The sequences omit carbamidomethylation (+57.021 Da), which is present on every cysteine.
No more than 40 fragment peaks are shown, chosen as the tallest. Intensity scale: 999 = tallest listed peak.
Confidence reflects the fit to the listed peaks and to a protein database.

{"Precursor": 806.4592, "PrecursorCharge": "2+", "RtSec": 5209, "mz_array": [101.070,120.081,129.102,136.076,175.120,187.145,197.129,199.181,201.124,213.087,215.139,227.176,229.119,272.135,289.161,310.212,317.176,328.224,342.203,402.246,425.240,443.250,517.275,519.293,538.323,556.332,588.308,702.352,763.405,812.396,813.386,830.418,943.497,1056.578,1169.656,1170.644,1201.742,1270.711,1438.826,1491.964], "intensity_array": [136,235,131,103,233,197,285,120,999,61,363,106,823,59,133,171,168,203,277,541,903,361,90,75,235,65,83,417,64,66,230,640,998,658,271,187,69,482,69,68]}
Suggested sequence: DIITLLIQNADINR (99%)
Molecular formula: C70H122N20O23
Calculated mass: 1610.8992 Da
Bonds covered: 12 of 13
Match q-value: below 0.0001
Source protein: DEAD box helicase DbpA/CsdA RNA-binding domain-containing protein (HMPREF9195_01777, A0AA87NLF7)
Location: 120-133
Measured neutral mass: 1610.904 Da
Residues whose order the peaks leave open: D1-I2
Annotated peaks: y1 175.12, y2 289.16, y3 402.25, y4 517.28, y5 588.31, y6 702.35, y7 830.42, y8 943.50, y9 1056.58, y10 1169.66, y11 1270.71, b2 229.12, b3 342.20, b4 443.25, b5 556.33, y2-NH3 272.14, y7-H2O 812.40, y7-NH3 813.39, b4-H2O 425.24, b5-H2O 538.32, a2 201.12, internal IT-CO 187.15, internal IT-H2O 197.13, internal II-CO 199.18, internal IT 215.14, internal II 227.18, internal IIT-H2O 310.21, internal IIT 328.22, Q immonium 101.07

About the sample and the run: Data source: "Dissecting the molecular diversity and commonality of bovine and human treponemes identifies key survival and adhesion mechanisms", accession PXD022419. The sample: material: cell pellet. Digestion: trypsin. Data acquired on Q Exactive.